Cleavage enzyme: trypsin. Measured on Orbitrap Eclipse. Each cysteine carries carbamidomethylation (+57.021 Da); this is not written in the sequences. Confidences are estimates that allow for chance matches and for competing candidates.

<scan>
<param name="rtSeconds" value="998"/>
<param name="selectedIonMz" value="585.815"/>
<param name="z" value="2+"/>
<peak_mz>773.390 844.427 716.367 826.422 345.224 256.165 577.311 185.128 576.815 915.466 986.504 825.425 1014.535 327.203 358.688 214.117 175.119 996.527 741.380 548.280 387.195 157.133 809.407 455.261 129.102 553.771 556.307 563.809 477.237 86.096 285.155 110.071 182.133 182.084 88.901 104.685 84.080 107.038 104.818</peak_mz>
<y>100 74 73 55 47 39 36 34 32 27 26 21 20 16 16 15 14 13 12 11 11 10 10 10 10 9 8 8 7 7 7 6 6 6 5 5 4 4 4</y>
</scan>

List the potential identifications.
  LAAAAGPAASSGAR 0.99

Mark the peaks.
y9	773.390
y10	844.427
y8	716.367
y10-H2O	826.422
b3	256.165
b2	185.128
prec-H2O++	576.815
y11	915.466
y12	986.504
b4	327.203
y8++	358.688
int(AAA)	214.117
y1	175.119
y6	548.280
y9++	387.195
a2	157.133
b6	455.261
y5	477.237
imm. L/I	86.096
int(AAAA)	285.155